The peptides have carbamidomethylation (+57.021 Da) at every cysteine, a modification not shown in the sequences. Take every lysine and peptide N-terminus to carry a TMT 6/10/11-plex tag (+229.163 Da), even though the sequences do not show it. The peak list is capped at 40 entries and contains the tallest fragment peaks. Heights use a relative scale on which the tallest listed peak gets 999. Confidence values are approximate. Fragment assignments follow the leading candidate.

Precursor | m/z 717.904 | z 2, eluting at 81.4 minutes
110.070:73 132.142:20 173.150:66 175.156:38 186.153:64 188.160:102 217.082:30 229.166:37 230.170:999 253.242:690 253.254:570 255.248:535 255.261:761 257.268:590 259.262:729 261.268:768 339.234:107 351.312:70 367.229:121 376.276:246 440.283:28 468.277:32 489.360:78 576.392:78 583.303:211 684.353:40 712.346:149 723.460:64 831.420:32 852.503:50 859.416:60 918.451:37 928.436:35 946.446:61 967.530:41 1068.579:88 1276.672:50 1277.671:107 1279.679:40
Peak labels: 376.276 -> y1 +K, 489.360 -> y2 +I, 576.392 -> y3 +S, 723.460 -> y4 +F, 852.503 -> y5 +E, 967.530 -> y6 +D, 1068.579 -> y7 +T, 367.229 -> b1 +H, 468.277 -> b2 +T, 583.303 -> b3 +D, 712.346 -> b4 +E, 859.416 -> b5 +F, 946.446 -> b6 +S, 928.436 -> b6-18, 339.234 -> a1, 440.283 -> a2, 684.353 -> a4, 831.420 -> a5, 918.451 -> a6, 110.070 -> imm. H, 230.170 -> whole tag
Top hit: HTDEFSIK
Confidence: 99%
Chemical formula: C59[13C]8H105N13[15N]2O19
Monoisotopic mass: 1433.7920 Da
Share of listed intensity explained: 33%
Backbone bonds with an ion: 7 of 7
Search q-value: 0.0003
Precursor neutral mass: 1433.793 Da
Order taken from the database: none

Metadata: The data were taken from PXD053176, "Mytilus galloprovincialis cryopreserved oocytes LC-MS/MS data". Sample organism: Mytilus galloprovincialis. Conditions of this sample: material: oocytes; multiplexed conditions: seawater control, DMSO 1.5 M, ethylene glycol 1.5 M, each cryoprotectant with flash freezing or monitored slow freezing; fraction: 4. Digestion: trypsin. What were the spectra measured on? LTQ Orbitrap Elite.